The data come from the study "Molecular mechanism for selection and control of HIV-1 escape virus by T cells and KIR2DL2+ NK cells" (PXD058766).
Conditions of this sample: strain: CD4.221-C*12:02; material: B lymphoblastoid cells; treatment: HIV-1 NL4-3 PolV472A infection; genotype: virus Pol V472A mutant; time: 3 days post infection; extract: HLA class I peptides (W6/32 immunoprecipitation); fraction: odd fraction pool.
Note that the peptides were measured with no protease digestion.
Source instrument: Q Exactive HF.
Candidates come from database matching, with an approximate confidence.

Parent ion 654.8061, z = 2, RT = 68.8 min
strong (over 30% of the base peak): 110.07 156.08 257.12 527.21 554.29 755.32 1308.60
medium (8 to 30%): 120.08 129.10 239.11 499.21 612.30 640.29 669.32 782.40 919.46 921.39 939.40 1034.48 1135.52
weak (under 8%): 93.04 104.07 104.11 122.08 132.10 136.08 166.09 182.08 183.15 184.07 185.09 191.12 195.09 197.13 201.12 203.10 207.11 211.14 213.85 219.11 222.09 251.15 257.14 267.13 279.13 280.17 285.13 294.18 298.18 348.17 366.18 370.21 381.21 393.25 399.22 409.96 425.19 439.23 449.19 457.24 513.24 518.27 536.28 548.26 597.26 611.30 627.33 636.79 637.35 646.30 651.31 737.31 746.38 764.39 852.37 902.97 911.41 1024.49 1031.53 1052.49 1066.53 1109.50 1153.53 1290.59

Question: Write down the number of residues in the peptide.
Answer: It contains 11 residues.

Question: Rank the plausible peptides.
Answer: [Gln->pyro-Glu]-QMFHLDPSLTH (99%)

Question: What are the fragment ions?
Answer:
* 110.07 = immonium H
* 120.08 = immonium F
* 156.08 = y1
* 185.09 = int(PS)
* 201.12 = int(SL)
* 239.11 = y2-H2O
* 251.15 = int(HL)
* 257.12 = y2
* 257.14 = int(FH-CO)
* 280.17 = int(PSL-H2O)
* 285.13 = int(FH)
* 298.18 = int(PSL)
* 366.18 = int(HLD)
* 370.21 = y3
* 399.22 = int(PSLT)
* 439.23 = y4-H2O
* 457.24 = y4
* 499.21 = a4
* 513.24 = int(FHLD)
* 527.21 = b4
* 536.28 = y5-H2O
* 554.29 = y5
* 612.30 = a5
* 640.29 = b5
* 651.31 = y6-H2O
* 669.32 = y6
* 737.31 = b6-H2O
* 755.32 = b6
* 764.39 = y7-H2O
* 782.40 = y7
* 852.37 = b7
* 911.41 = a8
* 919.46 = y8
* 921.39 = b8-H2O
* 939.40 = b8
* 1024.49 = a9
* 1034.48 = b9-H2O
* 1052.49 = b9
* 1066.53 = y9
* 1135.52 = b10-H2O
* 1153.53 = b10
* 1308.60 = parent

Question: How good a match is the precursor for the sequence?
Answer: With a calculated m/z of 654.8057, the error comes to +0.6 ppm.